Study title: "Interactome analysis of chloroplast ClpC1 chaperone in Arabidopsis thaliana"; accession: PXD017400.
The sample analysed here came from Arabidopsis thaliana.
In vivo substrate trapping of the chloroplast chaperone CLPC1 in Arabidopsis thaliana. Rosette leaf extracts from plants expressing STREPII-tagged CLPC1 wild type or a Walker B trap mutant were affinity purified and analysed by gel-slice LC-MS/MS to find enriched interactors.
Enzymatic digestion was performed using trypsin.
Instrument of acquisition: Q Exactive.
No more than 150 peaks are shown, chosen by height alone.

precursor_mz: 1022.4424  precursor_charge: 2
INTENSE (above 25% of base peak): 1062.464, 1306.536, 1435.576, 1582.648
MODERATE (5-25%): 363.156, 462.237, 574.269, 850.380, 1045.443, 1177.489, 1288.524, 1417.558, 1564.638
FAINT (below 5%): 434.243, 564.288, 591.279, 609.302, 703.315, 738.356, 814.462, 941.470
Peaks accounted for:
434.243: a4
462.237: b4
574.269: y5
609.302: b5
703.315: y6
738.356: b6
850.380: y7
1045.443: y9-NH3
1062.464: y9
1177.489: y10
1288.524: y11-H2O
1306.536: y11
1417.558: y12-H2O
1435.576: y12
1564.638: y13-H2O
1582.648: y13
Matches:
  TFNVFEEDPDFENNNGR (prob. 99%)
Modified residues: none
Monoisotopic mass: 2042.8606 Da
Mass error: +4.7 ppm
Explained intensity: 93%
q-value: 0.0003
Residues the ladder does not order: T1-V4, P9-D10, N13-R17